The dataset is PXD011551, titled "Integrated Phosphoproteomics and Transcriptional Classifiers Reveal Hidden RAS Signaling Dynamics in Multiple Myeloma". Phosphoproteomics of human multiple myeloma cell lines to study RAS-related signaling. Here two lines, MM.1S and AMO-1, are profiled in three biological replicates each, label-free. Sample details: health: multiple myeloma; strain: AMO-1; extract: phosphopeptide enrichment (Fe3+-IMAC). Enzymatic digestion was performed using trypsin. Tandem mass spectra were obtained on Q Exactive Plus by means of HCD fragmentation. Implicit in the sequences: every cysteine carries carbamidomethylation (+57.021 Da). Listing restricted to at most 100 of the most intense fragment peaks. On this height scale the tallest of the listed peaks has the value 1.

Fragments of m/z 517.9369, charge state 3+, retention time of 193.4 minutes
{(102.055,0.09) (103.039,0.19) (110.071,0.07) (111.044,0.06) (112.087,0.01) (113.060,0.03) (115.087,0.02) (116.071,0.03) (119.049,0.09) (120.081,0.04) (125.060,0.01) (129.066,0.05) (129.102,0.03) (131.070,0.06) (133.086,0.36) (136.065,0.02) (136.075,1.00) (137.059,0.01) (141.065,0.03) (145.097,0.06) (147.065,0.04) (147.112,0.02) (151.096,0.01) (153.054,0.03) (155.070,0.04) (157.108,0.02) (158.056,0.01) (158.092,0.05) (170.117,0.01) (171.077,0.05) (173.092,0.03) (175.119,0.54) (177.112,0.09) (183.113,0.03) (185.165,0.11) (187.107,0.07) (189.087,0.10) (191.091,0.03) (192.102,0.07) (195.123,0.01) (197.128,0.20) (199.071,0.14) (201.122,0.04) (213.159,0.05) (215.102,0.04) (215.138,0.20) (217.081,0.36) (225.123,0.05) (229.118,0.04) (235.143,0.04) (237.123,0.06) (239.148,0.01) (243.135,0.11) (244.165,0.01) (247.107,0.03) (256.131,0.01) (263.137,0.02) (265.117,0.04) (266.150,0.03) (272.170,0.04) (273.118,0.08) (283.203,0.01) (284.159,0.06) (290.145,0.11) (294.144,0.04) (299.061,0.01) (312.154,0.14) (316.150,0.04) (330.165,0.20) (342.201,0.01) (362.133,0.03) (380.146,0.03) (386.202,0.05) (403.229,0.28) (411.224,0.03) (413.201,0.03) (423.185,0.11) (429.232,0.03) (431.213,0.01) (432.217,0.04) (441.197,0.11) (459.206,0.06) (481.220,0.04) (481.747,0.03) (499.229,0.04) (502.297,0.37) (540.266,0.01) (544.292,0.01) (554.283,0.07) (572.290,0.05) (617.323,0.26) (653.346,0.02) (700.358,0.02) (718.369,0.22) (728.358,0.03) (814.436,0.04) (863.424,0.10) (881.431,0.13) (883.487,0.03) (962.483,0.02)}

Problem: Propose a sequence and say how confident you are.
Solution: ELSELVYTDVLDR
Est. probability: 99%
Other candidates: n/a

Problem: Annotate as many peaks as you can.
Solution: 102.055 = a1+; 112.087 = imm(R-NH3); 136.075 = imm(Y); 157.108 = y1-H2O+; 158.092 = y1-NH3+; 175.119 = y1+; 183.113 = int. LS-H2O; 185.165 = int. LV-CO; 187.107 = int. DV-CO; 189.087 = int. SE-CO; 199.071 = int. SE-H2O; 201.122 = int. LS; 213.159 = int. LV; 215.102 = int. DV; 215.138 = a2+; 217.081 = int. SE; 225.123 = b2-H2O+; 229.118 = int. LD; 235.143 = int. VY-CO; 237.123 = int. YT-CO; 243.135 = b2+; 247.107 = int. YT-H2O; 263.137 = int. VY; 265.117 = int. YT; 273.118 = y2-NH3+; 290.145 = y2+; 312.154 = b3-H2O+; 316.150 = int. TDV; 330.165 = b3+; 342.201 = int. ELV; 362.133 = int. YTD-H2O; 380.146 = int. YTD; 386.202 = y3-NH3+; 403.229 = y3+; 429.232 = int. SELV; 431.213 = a4+; 432.217 = y7-H2O++; 441.197 = b4-H2O+; 459.206 = b4+; 481.747 = y8-H2O++; 502.297 = y4+; 554.283 = b5-H2O+; 572.290 = b5+; 617.323 = y5+; 653.346 = b6-H2O+; 700.358 = y6-H2O+; 718.369 = y6+; 863.424 = y7-H2O+; 881.431 = y7+; 962.483 = y8-H2O+

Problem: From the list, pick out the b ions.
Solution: b2, b3, b4 and b5.

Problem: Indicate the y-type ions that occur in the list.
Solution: y1, y2, y3, y4, y5, y6 and y7.

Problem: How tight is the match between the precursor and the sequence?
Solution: Calculated m/z: 517.9349; error: +3.9 ppm.

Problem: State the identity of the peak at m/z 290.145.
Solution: The peak at m/z 290.145 is y2+: the last 2 residues (DR), charge 1+.